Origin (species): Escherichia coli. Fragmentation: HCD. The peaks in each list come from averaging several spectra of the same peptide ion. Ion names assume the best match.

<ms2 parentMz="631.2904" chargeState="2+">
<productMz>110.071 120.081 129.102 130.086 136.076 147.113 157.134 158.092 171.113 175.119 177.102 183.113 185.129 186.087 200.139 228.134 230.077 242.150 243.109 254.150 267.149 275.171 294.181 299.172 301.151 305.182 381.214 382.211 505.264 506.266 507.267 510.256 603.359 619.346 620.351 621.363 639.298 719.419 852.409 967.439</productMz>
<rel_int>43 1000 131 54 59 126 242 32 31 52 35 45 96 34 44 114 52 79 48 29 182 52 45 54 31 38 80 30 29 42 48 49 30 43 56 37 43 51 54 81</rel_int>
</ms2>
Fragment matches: 147.113 = y1 | 294.181 = y2 | 381.214 = y3 | 510.256 = y4 | 639.298 = y5 | 852.409 = y8 | 967.439 = y9 | 129.102 = y1-18 | 130.086 = y1-17 | 267.149 = a2 | 230.077 = N[Deamidated]GG internal | 120.081 = imm(F) | 382.211 = y3 iso1
Top candidate: FFN[Deamidated]GGVEESFK, probability 99%
Modifications: deamidation on N3
Protein's organism: Escherichia coli